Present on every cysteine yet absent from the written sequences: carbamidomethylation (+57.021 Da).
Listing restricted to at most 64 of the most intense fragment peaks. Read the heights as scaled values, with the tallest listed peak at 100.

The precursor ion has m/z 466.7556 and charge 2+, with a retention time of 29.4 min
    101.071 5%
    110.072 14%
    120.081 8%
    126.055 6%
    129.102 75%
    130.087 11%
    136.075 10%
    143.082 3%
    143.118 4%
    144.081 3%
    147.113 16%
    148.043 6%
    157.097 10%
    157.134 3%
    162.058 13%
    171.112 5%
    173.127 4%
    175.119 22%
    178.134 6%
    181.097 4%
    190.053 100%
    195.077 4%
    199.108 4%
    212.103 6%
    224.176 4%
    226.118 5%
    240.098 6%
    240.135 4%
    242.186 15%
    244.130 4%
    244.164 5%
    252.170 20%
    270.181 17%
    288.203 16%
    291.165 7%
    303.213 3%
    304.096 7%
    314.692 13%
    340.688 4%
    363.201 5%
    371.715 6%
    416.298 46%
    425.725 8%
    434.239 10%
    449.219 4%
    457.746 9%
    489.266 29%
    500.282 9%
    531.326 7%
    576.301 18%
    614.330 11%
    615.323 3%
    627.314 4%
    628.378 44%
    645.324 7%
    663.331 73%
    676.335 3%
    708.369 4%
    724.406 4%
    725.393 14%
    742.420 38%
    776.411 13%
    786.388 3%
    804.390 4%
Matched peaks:
147.113 y1 +K
291.165 y3 +GS
489.266 y5 +PT
576.301 y6 +S
663.331 y7 +S
776.411 y8 +I
270.181 b2 +K[Formyl]I
786.388 b8
130.087 y1-NH3
645.324 y7-H2O
252.170 b2-H2O
129.102 a1
242.186 a2
457.746 p-H2O 2+
Peptide call: K[Formyl]ISSPTGSK, probability 65%; or [Formyl]-KISSPTGSK, probability 25%
Positional isomers that this scan does not fully resolve.
Organism: Mus musculus

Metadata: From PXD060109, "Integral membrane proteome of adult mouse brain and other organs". The sample analysed here came from Mus musculus. Sample details: genotype: wild type; material: kidney; extract: integral membrane fraction (carbonate-extracted); time: adult. Digested with trypsin.